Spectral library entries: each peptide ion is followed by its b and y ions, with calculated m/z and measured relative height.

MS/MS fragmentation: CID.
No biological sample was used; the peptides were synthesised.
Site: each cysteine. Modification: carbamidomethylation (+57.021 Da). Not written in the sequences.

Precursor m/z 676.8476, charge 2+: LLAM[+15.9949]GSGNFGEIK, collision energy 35
227.175 100 b2+
260.197 90 y2+
298.213 80 b3+
389.239 30 y3+
445.248 120 b4+
446.261 130 y4+
502.269 30 b5+
528.245 150 y10++
563.763 999 y11++
589.301 60 b6+
593.329 90 y5+
620.306 130 y12++
646.323 20 b7+
707.372 50 y6+
760.366 30 b8+
764.394 250 y7+
851.426 160 y8+
907.434 60 b9+
908.447 719 y9+
964.456 20 b10+
1055.483 240 y10+
1093.498 90 b11+
1126.520 310 y11+
1206.582 70 b12+

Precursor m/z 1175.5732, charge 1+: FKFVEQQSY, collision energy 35
397.172 40 y3+
423.239 50 b3+
522.307 130 b4+
525.230 50 y4+
651.350 360 b5+
654.273 60 y5+
753.341 110 y6+
779.409 470 b6+
900.410 160 y7+
907.467 999 b7+
994.499 859 b8+
1028.505 40 y8+

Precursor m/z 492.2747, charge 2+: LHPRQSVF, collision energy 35
166.086 50 y1+
251.150 609 b2+
360.201 10 b6++
409.735 220 b7++
435.733 90 y7++
733.399 999 y6+
818.463 20 b7+

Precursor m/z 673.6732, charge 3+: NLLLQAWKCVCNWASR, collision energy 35
228.134 40 b2+
260.137 20 y4++
262.151 40 y2+
317.159 20 y5++
333.188 60 y3+
341.218 120 b3+
397.174 50 y6++
446.708 30 y7++
454.302 70 b4+
484.290 30 b8++
519.267 110 y4+
526.724 70 y8++
564.305 130 b9++
582.361 60 b5+
590.771 80 y9++
613.839 170 b10++
633.310 210 y5+
653.398 160 b6+
683.811 140 y10++
693.855 100 b11++
719.329 150 y11++
750.876 90 b12++
783.359 390 y12++
793.341 270 y6+
839.477 490 b7+
843.916 110 b13++
879.434 200 b14++
892.409 40 y7+
896.443 999 y14++
922.950 50 b15++
952.985 30 y15++
967.572 40 b8+
1052.440 40 y8+
1127.603 40 b9+
1226.671 30 b10+

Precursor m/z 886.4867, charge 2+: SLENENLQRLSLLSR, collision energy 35
262.151 20 y2+
375.235 50 y3+
444.209 10 b4+
486.801 20 y8++
488.319 70 y4+
543.343 40 y9++
573.251 40 b5+
575.351 190 y5+
599.315 10 b10++
600.365 529 y10++
642.831 30 b11++
664.886 60 y11++
687.294 20 b6+
688.435 240 y6+
699.373 20 b12++
721.907 999 y12++
755.915 30 b13++
786.429 60 y13++
799.431 10 b14++
800.378 50 b7+
842.971 50 y14++
844.536 20 y7+
972.595 20 y8+
1084.538 140 b9+
1085.679 50 y9+
1197.622 90 b10+
1199.722 10 y10+
1284.654 90 b11+
1397.738 110 b12+
1510.822 110 b13+
1597.854 140 b14+

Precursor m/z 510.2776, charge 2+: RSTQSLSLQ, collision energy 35
147.076 150 y1+
244.140 20 b2+
260.160 210 y2+
345.188 10 b3+
347.193 340 y3+
380.701 30 b7++
437.243 90 b8++
460.277 60 y4+
473.247 120 b4+
547.309 90 y5+
560.279 70 b5+
673.363 659 b6+
675.367 20 y6+
760.395 360 b7+
873.479 999 b8+

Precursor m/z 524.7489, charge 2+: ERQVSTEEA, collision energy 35
219.098 42 y2+
286.151 874 b2+
300.659 42 b5++
348.140 83 y3+
414.210 42 b3+
415.704 104 b7++
449.188 187 y4+
460.228 42 y8++
480.225 999 b8++
513.278 104 b4+
536.220 104 y5+
600.310 83 b5+
701.358 270 b6+
830.400 333 b7+

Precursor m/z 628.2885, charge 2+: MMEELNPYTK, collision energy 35
248.160 40 y2+
263.088 240 b2+
392.131 120 b3+
411.224 40 y3+
497.248 40 y8++
508.277 490 y4+
521.173 160 b4+
562.768 120 y9++
622.320 340 y5+
735.404 270 y6+
748.300 240 b6+
864.446 350 y7+
993.489 999 y8+
1008.417 50 b8+
1109.464 90 b9+
1124.529 110 y9+

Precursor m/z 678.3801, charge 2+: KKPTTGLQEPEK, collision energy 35
257.197 80 b2+
373.208 90 y3+
550.285 160 y10++
556.345 20 b5+
605.327 150 b11++
613.367 30 b6+
614.333 619 y11++
630.309 50 y5+
743.393 10 y6+
800.415 60 y7+
854.509 20 b8+
901.463 40 y8+
983.552 110 b9+
1002.510 30 y9+
1099.563 999 y10+
1209.647 20 b11+
1227.658 30 y11+

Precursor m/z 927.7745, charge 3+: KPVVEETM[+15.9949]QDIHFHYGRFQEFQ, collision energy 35
325.223 42 b3+
424.292 64 b4+
553.334 42 b5+
606.283 64 y9++
679.817 128 y10++
682.377 64 b6+
698.314 64 y5+
712.348 128 b12++
748.347 213 y11++
783.425 42 b7+
785.882 170 b13++
804.889 999 y12++
854.416 213 y6+
862.402 64 y13++
911.437 234 y7+
999.949 64 y15++
1042.505 85 b17++
1050.473 170 y16++
1058.519 42 b9+
1074.500 361 y8+
1114.995 170 y17++
1116.039 106 b18++
1173.546 361 b10+
1180.068 340 b19++
1211.559 383 y9+
1229.050 531 y19++
1244.589 106 b20++
1278.584 340 y20++
1286.630 191 b11+
1318.124 191 b21++
1327.111 361 y21++
1358.628 170 y10+
1423.689 21 b12+
1495.687 42 y11+
1608.771 21 y12+